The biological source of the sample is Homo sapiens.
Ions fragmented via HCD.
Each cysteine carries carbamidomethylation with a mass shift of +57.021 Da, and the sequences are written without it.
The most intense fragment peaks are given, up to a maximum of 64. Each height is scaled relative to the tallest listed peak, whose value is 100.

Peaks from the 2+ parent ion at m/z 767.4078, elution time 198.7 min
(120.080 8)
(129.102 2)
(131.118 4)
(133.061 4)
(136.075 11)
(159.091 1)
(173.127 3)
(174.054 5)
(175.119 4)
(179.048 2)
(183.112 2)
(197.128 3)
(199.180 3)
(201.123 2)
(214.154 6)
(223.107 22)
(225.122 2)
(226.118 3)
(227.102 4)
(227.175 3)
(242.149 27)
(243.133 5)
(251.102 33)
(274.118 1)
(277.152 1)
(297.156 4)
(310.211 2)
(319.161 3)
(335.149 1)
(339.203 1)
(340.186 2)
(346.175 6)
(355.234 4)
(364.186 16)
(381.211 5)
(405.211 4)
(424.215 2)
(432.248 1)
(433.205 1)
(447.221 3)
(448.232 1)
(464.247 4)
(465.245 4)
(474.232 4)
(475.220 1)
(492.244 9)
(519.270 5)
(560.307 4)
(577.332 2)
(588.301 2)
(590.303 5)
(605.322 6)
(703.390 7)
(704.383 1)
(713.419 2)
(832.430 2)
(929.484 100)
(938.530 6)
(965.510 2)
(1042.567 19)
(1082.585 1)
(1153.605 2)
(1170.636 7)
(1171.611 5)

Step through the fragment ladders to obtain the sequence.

The precursor sits at m/z 767.4078 with charge 2+, so the neutral mass is 1532.801 Da.

y series (read from the C-terminus; start 19.018, water plus a proton):
y1 175.119: +156.101 = R
y2 335.149: +160.030 = C(+57.02)
y3 448.232: +113.083 = L/I
y4 519.270: +71.038 = A
y5 590.303: +71.033 = A
y6 703.390: +113.087 = L/I
y7 832.430: +129.040 = E
y8 929.484: +97.054 = P
y9 1042.567: +113.083 = L/I
y10 1170.636: +128.069 = Q
Intact peptide (MH+) less the final y ion: 363.17 = an unassigned stretch

b ladder (N-terminus first), start = proton (1.007):
b2 251.102: +250.095 = a gap, perhaps S + Y
b3 364.186: +113.084 = L/I
b4 492.244: +128.058 = Q
b5 605.322: +113.078 = L/I

So far the sequence reads (250.095 Da)LQLPELAALCR, with masses in place of the unread parts. Any L could be I.

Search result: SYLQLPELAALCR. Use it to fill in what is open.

SY accounts for the 250.095 gap (calc. 250.095).
Total: 1532.802 Da calculated, 1532.801 Da from the precursor.

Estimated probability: 0.99
Peak annotations: y8 at 929.484, b2 at 251.102, int LQ at 242.149, a2 at 223.107, y9 at 1042.567, b3 at 364.186, imm. Y at 136.075, b4 at 492.244, y6 at 703.390, y10 at 1170.636, int LQ-CO at 214.154, b3-H2O at 346.175, b5 at 605.322, y4 at 519.270, int EL at 243.133, y5 at 590.303, y1 at 175.119, y8++ at 465.245, b4-H2O at 474.232, int PE at 227.102, a4 at 464.247, int LQL at 355.234, int YLQ at 405.211, y7 at 832.430, b5-NH3 at 588.301, a5 at 577.332, int LPE at 340.186, int EL-H2O at 225.122, y10-NH3 at 1153.605, y2 at 335.149, int YL at 277.152, b4-NH3 at 475.220, y3 at 448.232, int QLP at 339.203